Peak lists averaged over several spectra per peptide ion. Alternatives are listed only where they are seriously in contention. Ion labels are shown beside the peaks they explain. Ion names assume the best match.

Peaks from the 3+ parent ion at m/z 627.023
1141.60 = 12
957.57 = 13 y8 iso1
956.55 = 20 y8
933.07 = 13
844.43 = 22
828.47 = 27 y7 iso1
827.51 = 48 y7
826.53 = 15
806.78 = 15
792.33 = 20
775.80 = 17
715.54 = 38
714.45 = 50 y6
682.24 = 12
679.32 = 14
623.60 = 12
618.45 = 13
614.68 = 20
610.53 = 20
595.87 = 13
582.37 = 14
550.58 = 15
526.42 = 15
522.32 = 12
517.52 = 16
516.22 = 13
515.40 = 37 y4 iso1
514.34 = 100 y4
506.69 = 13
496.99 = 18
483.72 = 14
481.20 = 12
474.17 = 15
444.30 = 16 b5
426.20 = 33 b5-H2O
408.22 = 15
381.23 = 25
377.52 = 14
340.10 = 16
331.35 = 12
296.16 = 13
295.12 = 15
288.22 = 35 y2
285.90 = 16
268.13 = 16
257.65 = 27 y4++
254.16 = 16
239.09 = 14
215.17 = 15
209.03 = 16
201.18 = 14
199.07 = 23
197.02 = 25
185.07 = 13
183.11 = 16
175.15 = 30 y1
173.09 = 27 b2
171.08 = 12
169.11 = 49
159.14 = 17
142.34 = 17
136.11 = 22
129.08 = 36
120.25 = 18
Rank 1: GDGTLVPVAIELSLPELR
Reliability: confident, 99%
Lower-ranked matches: -
Mods: none | Calculated monoisotopic mass: 1878.0462 Da | Explained intensity: 35% | Backbone bonds with an ion: 8 of 17 | Order taken from the database: G1-D2, G3-L5, V6-I10, S13-L14, P15-E16

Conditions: Origin (species): Zea mays. Fragmentation used: HCD. Low-resolution MS/MS; allow 0.5 m/z on fragment masses.